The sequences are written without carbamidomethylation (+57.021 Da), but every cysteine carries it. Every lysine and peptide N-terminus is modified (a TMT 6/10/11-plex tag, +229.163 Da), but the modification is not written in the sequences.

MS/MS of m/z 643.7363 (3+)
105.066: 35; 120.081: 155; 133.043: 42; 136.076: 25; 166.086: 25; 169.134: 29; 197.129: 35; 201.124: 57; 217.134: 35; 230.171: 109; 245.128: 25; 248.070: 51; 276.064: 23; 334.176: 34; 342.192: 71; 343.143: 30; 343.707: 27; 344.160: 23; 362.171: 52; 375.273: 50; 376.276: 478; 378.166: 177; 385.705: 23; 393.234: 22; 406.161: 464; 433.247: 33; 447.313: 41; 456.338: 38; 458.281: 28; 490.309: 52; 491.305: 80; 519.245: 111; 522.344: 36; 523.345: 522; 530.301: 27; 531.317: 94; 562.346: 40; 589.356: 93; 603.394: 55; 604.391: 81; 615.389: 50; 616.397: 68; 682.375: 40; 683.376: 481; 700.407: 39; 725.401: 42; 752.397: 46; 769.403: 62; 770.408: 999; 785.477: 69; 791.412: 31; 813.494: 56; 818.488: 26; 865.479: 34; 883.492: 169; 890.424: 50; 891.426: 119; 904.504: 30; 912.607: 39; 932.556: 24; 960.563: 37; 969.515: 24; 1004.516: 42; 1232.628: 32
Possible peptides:
1. DSM[Oxidation]LVLLPVLLNK (confidence 60%)
Explained peaks:
105.066: 35 <n/a>; 120.081: 155 <n/a>; 133.043: 42 <n/a>; 136.076: 25 <n/a>; 166.086: 25 <n/a>; 169.134: 29 <n/a>; 197.129: 35 <n/a>; 201.124: 57 <n/a>; 217.134: 35 <n/a>; 230.171: 109 <tag ion>; 245.128: 25 <n/a>; 248.070: 51 <n/a>; 276.064: 23 <n/a>; 334.176: 34 <n/a>; 342.192: 71 <n/a>; 343.143: 30 <n/a>; 343.707: 27 <n/a>; 344.160: 23 <n/a>; 362.171: 52 <n/a>; 375.273: 50 <n/a>; 376.276: 478 <y(1)>; 378.166: 177 <n/a>; 385.705: 23 <n/a>; 393.234: 22 <n/a>; 406.161: 464 <n/a>; 433.247: 33 <n/a>; 447.313: 41 <n/a>; 456.338: 38 <n/a>; 458.281: 28 <n/a>; 490.309: 52 <y(2)>; 491.305: 80 <n/a>; 519.245: 111 <n/a>; 522.344: 36 <n/a>; 523.345: 522 <n/a>; 530.301: 27 <n/a>; 531.317: 94 <n/a>; 562.346: 40 <n/a>; 589.356: 93 <n/a>; 603.394: 55 <y(3)>; 604.391: 81 <n/a>; 615.389: 50 <n/a>; 616.397: 68 <n/a>; 682.375: 40 <n/a>; 683.376: 481 <n/a>; 700.407: 39 <n/a>; 725.401: 42 <n/a>; 752.397: 46 <n/a>; 769.403: 62 <n/a>; 770.408: 999 <n/a>; 785.477: 69 <n/a>; 791.412: 31 <b(5)>; 813.494: 56 <n/a>; 818.488: 26 <n/a>; 865.479: 34 <n/a>; 883.492: 169 <n/a>; 890.424: 50 <n/a>; 891.426: 119 <n/a>; 904.504: 30 <b(6)>; 912.607: 39 <y(6)>; 932.556: 24 <n/a>; 960.563: 37 <n/a>; 969.515: 24 <n/a>; 1004.516: 42 <n/a>; 1232.628: 32 <n/a>

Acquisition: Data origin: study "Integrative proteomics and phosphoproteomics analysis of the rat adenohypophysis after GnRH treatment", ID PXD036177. The sample was prepared from Rattus norvegicus. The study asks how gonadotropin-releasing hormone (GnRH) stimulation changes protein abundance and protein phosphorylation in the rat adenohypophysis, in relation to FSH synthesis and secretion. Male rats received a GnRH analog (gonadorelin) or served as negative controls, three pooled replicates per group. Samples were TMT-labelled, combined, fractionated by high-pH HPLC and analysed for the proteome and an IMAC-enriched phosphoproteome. Sample conditions: material: adenohypophysis; multiplexed conditions: negative control and GnRH (gonadorelin) treated. The sample was digested using trypsin. Spectra were acquired by HCD fragmentation; the instrument was Q Exactive HF.